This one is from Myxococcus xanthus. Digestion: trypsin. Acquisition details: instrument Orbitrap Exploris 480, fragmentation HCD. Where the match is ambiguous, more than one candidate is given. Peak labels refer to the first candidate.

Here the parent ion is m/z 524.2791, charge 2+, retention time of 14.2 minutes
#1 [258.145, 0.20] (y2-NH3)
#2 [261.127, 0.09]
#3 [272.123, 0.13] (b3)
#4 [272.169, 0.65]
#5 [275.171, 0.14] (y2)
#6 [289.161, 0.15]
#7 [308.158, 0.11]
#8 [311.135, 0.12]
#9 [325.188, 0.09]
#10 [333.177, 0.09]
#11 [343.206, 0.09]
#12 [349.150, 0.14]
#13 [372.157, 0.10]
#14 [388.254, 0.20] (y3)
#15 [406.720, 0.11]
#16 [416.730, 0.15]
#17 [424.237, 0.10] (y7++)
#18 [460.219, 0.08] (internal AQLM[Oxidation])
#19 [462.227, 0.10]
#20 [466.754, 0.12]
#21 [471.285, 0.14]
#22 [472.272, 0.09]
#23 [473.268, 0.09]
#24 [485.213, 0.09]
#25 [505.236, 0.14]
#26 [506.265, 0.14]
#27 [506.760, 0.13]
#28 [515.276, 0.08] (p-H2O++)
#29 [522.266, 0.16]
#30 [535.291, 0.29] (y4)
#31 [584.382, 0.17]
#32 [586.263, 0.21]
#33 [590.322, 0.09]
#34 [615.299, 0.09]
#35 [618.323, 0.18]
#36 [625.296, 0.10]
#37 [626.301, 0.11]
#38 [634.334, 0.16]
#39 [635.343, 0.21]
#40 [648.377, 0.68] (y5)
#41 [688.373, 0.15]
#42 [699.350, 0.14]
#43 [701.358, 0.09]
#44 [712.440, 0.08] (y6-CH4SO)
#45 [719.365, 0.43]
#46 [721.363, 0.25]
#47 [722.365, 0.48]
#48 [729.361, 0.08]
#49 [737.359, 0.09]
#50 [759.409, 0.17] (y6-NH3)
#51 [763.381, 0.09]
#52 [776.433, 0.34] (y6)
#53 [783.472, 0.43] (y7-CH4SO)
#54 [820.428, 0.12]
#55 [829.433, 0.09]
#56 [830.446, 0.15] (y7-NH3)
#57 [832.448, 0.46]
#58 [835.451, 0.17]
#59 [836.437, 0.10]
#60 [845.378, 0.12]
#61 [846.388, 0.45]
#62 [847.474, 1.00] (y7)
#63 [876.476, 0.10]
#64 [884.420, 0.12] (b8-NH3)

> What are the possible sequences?
- AEAQLM[Oxidation]LQK (confidence 0.99)
Probable co-eluting peptide: DTLTITDNR (2+), giving 289.161: y2, 505.236: y4, 618.323: y5, 719.365: y6, 832.448: y7